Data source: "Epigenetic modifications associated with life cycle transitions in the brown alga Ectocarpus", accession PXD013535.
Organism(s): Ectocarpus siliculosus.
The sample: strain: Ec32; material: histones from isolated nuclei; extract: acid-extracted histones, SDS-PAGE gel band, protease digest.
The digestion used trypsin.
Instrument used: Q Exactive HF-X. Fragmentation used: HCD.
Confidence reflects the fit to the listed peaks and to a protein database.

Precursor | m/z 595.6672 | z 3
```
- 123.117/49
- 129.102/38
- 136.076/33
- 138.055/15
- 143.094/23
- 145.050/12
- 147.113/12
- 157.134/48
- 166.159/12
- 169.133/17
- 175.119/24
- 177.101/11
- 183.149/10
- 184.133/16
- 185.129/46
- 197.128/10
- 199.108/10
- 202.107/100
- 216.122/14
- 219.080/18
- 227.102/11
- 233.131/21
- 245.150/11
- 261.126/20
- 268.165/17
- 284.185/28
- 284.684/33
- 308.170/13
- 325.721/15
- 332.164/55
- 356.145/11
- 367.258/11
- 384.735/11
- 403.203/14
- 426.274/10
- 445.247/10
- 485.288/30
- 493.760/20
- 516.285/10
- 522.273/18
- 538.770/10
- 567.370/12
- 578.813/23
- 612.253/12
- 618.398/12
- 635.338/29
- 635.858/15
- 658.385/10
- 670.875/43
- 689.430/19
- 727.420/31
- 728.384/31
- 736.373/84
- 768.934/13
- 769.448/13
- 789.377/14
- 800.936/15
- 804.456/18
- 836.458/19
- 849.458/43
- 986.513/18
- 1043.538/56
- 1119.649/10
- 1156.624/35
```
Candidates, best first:
#1 IAM[Oxidation]LAILGHITAQNFR (99%)
Formula: C80H133N23O21S; Monoisotopic mass: 1783.9767 Da; Matched intensity: 50%; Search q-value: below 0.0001; Source protein: Light harvesting complex protein (LHCP24, D7FIR0); Protein's organism: Ectocarpus siliculosus; Measured neutral mass: 1783.980 Da
Identified fragments:
  157.134 a2
  175.119 y1
  185.129 b2
  219.080 AM[Oxidation] internal
  233.131 M[Oxidation]L-CO internal
  261.126 M[Oxidation]L internal
  268.165 b3-CH4SO
  308.170 LGH internal
  332.164 b3
  403.203 AM[Oxidation]LA internal
  445.247 b4
  493.760 y8++
  516.285 b5
  522.273 y9++
  578.813 y10++
  670.875 y12++
  727.420 y13++
  736.373 y6
  768.934 y14-CH4SO++
  800.936 y14++
  804.456 y15-CH4SO++
  836.458 y15++
  849.458 y7
  986.513 y8
  1043.538 y9
  1156.624 y10